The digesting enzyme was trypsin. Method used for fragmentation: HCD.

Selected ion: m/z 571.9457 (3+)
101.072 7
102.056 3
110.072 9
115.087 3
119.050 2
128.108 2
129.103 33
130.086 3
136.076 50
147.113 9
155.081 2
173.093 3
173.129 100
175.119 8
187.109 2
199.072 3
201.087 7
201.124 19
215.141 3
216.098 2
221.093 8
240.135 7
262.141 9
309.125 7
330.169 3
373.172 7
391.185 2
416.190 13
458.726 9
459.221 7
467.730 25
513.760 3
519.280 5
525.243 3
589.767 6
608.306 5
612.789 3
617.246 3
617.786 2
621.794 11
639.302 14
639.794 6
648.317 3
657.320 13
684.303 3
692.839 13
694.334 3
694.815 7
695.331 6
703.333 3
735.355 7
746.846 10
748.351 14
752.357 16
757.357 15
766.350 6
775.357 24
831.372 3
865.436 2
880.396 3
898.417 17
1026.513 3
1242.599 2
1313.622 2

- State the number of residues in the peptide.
  15 residues.

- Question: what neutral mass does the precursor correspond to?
  From (m/z − 1.00728) × 3 we get 1712.815 Da.

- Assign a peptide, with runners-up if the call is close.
  1) SLEAASEKYSEKEDK (99%)

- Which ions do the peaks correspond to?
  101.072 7 none
102.056 3 immonium E
110.072 9 none
115.087 3 none
119.050 2 none
128.108 2 none
129.103 33 y1-H2O
130.086 3 y1-NH3
136.076 50 immonium Y
147.113 9 y1
155.081 2 none
173.093 3 int. EA-CO
173.129 100 a2
175.119 8 none
187.109 2 none
199.072 3 none
201.087 7 int. EA
201.124 19 b2
215.141 3 none
216.098 2 none
221.093 8 none
240.135 7 none
262.141 9 y2
309.125 7 none
330.169 3 b3
373.172 7 y3-H2O
391.185 2 y3
416.190 13 none
458.726 9 none
459.221 7 none
467.730 25 none
513.760 3 y8++
519.280 5 y4
525.243 3 b10-NH3++
589.767 6 b11-NH3++
608.306 5 none
612.789 3 y10-H2O++
617.246 3 none
617.786 2 none
621.794 11 y10++
639.302 14 none
639.794 6 none
648.317 3 y5
657.320 13 y11++
684.303 3 none
692.839 13 y12++
694.334 3 none
694.815 7 none
695.331 6 none
703.333 3 none
735.355 7 y6
746.846 10 none
748.351 14 y13-H2O++
752.357 16 none
757.357 15 y13++
766.350 6 none
775.357 24 b14-H2O++
831.372 3 none
865.436 2 none
880.396 3 y7-H2O
898.417 17 y7
1026.513 3 y8
1242.599 2 y10
1313.622 2 y11

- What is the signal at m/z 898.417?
  The annotation at m/z 898.417 is y7, which stands for the last 7 residues (YSEKEDK), charge 1+.

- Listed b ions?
  b2 and b3.